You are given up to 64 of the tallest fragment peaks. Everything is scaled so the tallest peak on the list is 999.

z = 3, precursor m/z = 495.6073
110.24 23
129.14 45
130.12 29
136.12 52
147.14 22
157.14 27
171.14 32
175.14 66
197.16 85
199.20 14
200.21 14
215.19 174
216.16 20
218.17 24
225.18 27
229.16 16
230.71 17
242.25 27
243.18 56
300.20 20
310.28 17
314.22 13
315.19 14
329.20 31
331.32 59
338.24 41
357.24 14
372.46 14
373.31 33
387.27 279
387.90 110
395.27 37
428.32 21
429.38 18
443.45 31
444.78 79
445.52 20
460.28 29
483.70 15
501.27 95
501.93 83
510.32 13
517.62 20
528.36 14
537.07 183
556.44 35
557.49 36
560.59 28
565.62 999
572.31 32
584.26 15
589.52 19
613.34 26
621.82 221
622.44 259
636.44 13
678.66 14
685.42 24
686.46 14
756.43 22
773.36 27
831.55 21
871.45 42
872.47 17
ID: ELLGAIDAIEERR (0.99)
Theoretical neutral mass: 1483.7995 Da | Cleavages seen: 9 of 12 | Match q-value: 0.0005 | Protein: Response regulator (N4G62_00890, A0ABU5LKY4) | Order not shown by the fragments: E1-L2, A8-E10
Annotated peaks: 175.14 (y1 +R), 331.32 (y2 +R), 460.28 (y3 +E), 773.36 (y6 +AIE), 387.27 (y6(2+)), 444.78 (y7(2+) +D), 501.27 (y8(2+) +I), 537.07 (y9(2+) +A), 565.62 (y10(2+) +G), 621.82 (y11(2+) +L), 243.18 (b2 +EL), 572.31 (y4-NH3), 685.42 (y5-NH3), 225.18 (b2-H2O), 338.24 (b3-H2O), 395.27 (b4-H2O), 215.19 (a2), 686.46 (y5-NH3 13C)

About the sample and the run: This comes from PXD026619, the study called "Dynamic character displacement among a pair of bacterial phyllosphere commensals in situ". The study covers Rhizobium sp. Leaf68 and Sphingomonas sp. Leaf257. Protease for the digest: trypsin. Mass spectrometer: Orbitrap Fusion. Fragmentation method: HCD. MS2 resolution: low (0.5 m/z tolerance).